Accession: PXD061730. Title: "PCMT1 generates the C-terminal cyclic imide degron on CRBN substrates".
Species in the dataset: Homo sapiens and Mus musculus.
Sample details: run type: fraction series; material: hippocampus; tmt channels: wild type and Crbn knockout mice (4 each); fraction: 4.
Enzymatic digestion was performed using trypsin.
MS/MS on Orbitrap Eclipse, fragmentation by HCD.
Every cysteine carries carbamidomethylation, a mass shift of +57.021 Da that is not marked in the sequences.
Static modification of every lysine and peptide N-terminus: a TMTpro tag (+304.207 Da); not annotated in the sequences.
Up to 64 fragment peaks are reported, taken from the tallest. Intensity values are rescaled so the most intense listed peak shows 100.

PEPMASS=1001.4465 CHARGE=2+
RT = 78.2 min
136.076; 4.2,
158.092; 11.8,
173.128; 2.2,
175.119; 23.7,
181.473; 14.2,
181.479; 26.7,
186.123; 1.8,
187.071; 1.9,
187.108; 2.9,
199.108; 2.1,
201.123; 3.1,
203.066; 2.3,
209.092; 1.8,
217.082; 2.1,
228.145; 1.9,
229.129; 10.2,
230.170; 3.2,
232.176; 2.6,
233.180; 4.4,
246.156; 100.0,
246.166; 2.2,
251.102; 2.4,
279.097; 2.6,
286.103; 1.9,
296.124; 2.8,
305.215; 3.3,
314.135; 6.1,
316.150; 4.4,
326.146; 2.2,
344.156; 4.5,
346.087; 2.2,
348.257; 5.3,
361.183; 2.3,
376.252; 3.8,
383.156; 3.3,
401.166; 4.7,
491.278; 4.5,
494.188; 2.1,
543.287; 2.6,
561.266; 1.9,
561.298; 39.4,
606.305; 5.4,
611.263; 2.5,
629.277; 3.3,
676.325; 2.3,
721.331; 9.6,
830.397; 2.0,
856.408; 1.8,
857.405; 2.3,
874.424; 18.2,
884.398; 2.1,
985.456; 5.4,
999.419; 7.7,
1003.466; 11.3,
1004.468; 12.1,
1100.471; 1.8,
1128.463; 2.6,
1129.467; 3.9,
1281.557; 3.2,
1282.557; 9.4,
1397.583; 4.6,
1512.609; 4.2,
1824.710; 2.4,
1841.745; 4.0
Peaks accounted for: 136.076 -> Imm-Y, 158.092 -> y1-17, 173.128 -> int(SL-28), 175.119 -> y1, 187.071 -> int(DA), 199.108 -> int(PT), 201.123 -> int(SL), 203.066 -> int(DS), 217.082 -> int(TD), 228.145 -> y2-18, 229.129 -> y2-17, 246.156 -> y2, 251.102 -> int(DY-28), 279.097 -> int(DY), 296.124 -> int(PTD-18), 305.215 -> tag ion, 314.135 -> int(PTD), 316.150 -> int(DSL), 344.156 -> y3-17, 346.087 -> int(DDD), 348.257 -> a1, 361.183 -> y3, 376.252 -> b1, 401.166 -> int(PTDS), 491.278 -> b2, 543.287 -> y5-18, 561.298 -> y5, 606.305 -> b3, 629.277 -> int(PTDSLD), 676.325 -> y6, 721.331 -> b4, 856.408 -> y8-18, 857.405 -> y8-17, 874.424 -> y8, 884.398 -> b5, 985.456 -> y9-18, 999.419 -> b6, 1003.466 -> y9, 1004.468 -> y9 iso1, 1100.471 -> a7, 1128.463 -> b7, 1281.557 -> y11
What it could be:
- ADDDYDEPTDSLDAR 0.99
Chemical formula: C76[13C]7H125N19[15N]2O36
Theoretical neutral mass: 2000.8772 Da
Mass error: +0.6 ppm
Intensity explained: 77%
Bond coverage: 12 of 14
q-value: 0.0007
Protein match: Fibrinogen beta chain (Fgb, Q8K0E8)
Measured neutral mass: 2000.878 Da
Peptide ends: one end was not made by the enzyme